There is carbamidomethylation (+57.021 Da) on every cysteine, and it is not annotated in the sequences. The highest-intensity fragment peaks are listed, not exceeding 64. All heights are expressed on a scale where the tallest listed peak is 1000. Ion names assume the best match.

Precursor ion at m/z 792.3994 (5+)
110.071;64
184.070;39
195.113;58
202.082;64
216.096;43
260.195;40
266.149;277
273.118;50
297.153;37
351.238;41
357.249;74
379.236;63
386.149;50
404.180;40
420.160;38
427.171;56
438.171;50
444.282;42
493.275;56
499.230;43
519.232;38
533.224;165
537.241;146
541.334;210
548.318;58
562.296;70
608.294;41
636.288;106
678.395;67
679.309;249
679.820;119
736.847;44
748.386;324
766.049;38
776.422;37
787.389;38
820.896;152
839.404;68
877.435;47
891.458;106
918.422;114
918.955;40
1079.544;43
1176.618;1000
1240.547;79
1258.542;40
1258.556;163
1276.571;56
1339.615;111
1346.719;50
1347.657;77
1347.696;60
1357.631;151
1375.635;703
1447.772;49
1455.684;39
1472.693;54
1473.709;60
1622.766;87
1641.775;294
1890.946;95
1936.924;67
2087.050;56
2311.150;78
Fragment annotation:
260.195 y2
357.249 y3
444.282 y4
541.334 y5
678.395 y6
1176.618 y10
1346.719 y12
1447.772 y13
1890.946 y18
438.171 b4
537.241 b5
918.422 b8
1276.571 b12
1375.635 b13
1472.693 b14
736.847 b14 2+
820.896 b16 2+
877.435 b17 2+
420.160 b4-H2O
519.232 b5-H2O
499.230 b9-H2O 2+
1258.556 b12-H2O
1357.631 b13-H2O
679.309 b13-H2O 2+
1622.766 b16-H2O
1936.924 b19-H2O
216.096 a2
273.118 a3
184.070 internal NS-H2O
195.113 internal PP
202.082 internal NS
266.149 internal PPA
379.236 internal PPAI
386.149 internal PCQ
493.275 internal PPAIN
636.288 internal PCQIH
110.071 H immonium
Interpretation: ENGHVPFHPSSSVPPAINSIGSNANTGLPCQIHPSPLK
Confidence in the match: 0.90
PTMs: only the fixed ones
Theoretical neutral mass: 3956.9592 Da
Matched intensity: 68%
Cleavages seen: 17 of 37
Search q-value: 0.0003
Residues the ladder does not order: E1-H4, P6-H8, P9-S12, P15-A16, N18-I20, G21-N25, G27-L28, P29-I32, L37-K38

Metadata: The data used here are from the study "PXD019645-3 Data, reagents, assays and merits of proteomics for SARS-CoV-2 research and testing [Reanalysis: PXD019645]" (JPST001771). Recorded for this sample: material: cells. Proteins were cut into peptides with trypsin. MS/MS acquired on Orbitrap Fusion Lumos.